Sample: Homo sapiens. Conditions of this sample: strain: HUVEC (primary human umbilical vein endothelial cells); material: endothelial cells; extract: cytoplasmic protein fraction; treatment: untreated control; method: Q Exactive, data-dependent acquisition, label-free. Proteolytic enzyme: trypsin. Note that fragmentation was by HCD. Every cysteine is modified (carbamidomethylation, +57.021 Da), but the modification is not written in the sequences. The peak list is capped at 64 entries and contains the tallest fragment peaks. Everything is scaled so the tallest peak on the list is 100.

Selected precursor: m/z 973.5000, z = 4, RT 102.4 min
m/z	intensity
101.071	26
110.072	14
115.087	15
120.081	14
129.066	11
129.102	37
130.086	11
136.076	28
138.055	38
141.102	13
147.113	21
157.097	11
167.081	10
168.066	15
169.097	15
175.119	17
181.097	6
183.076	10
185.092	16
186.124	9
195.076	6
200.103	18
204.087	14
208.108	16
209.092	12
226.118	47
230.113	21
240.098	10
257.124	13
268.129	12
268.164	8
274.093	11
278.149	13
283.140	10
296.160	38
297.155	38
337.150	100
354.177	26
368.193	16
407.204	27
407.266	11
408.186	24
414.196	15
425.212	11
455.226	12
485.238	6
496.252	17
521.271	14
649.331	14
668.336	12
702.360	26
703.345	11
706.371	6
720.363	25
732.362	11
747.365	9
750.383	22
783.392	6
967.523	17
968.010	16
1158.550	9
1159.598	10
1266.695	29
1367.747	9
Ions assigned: 101.071: a1, 110.072: H immonium, 120.081: F immonium, 129.102: y1-H2O, 130.086: y1-NH3, 141.102: internal AP-CO, 147.113: y1, 157.097: internal PS-CO, 167.081: internal PS-H2O, 169.097: internal AP, 185.092: internal PS, 200.103: internal QA, 208.108: b2-H2O, 209.092: b2-NH3, 226.118: b2, 230.113: internal TQ, 257.124: internal QQ, 268.164: internal GLP, 278.149: internal PPT-H2O, 296.160: internal PPT, 297.155: internal PQA, 337.150: b3-NH3, 354.177: b3, 368.193: internal PAQA, 407.204: b4-H2O, 407.266: y3, 408.186: b4-NH3, 414.196: internal PSTQ, 425.212: b4, 485.238: internal PSTQA, 496.252: internal PAQAQ, 521.271: internal PPTPQ, 702.360: b7-H2O, 703.345: b7-NH3, 720.363: b7, 967.523: y17 2+, 1158.550: b11-NH3, 1266.695: y10, 1367.747: y11
Putative IDs:
1. QPQAPPTPQQ[Deamidated]TPSTQAQGLPAQAQATPQHQQQLFLK - doubtful
2. QPQAPPTPQ[Deamidated]QTPSTQAQGLPAQAQATPQHQQQLFLK - doubtful
3. QPQAPPTPQQTPSTQAQGLPAQ[Deamidated]AQATPQHQQQLFLK - doubtful
4. QPQAPPTPQQTPSTQAQGLPAQAQ[Deamidated]ATPQHQQQLFLK - doubtful
The fragments leave the site open.
Measured neutral mass: 3889.971 Da